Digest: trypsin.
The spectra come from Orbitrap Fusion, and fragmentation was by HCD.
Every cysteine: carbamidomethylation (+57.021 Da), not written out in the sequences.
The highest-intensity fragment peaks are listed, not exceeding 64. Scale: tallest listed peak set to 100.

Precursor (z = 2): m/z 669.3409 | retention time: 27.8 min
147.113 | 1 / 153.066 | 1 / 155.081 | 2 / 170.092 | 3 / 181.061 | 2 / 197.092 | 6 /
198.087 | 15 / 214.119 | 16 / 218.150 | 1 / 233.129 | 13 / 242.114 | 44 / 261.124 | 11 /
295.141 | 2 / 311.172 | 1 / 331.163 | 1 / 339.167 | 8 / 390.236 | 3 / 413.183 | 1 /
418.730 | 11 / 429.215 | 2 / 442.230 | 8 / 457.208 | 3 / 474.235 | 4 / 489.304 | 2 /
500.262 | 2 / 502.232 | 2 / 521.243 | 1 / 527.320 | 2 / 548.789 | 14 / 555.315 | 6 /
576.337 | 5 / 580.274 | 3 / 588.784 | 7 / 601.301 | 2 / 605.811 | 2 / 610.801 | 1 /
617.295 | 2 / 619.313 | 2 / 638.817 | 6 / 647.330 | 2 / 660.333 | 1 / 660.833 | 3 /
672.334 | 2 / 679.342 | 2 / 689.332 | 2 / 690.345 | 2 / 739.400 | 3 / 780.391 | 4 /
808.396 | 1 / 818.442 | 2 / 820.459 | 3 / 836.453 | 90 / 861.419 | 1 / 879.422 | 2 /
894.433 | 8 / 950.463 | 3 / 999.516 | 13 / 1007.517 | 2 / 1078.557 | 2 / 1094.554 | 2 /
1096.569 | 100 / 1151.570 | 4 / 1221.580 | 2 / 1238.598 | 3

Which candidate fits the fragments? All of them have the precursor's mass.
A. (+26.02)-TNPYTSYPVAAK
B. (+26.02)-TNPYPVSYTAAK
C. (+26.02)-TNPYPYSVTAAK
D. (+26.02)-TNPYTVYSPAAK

Answer C: (+26.02)-TNPYPYSVTAAK.

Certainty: probable, 85%
Explained peaks: 147.113 y1+, 214.119 a2+, 218.150 y2+, 233.129 PY-CO internal, 242.114 b2+, 261.124 PY internal, 311.172 a3+, 339.167 b3+, 390.236 y4+, 418.730 y8++, 474.235 a4+, 489.304 y5+, 500.262 y9++, 502.232 b4+, 521.243 PYPY internal, 548.789 y10++, 576.337 y6+, 605.811 y11++, 619.313 PYSVTA internal, 660.333 p-H2O++, 660.833 p-NH3++, 739.400 y7+, 818.442 y8-H2O+, 836.453 y8+, 999.516 y9+, 1078.557 y10-H2O+, 1096.569 y10+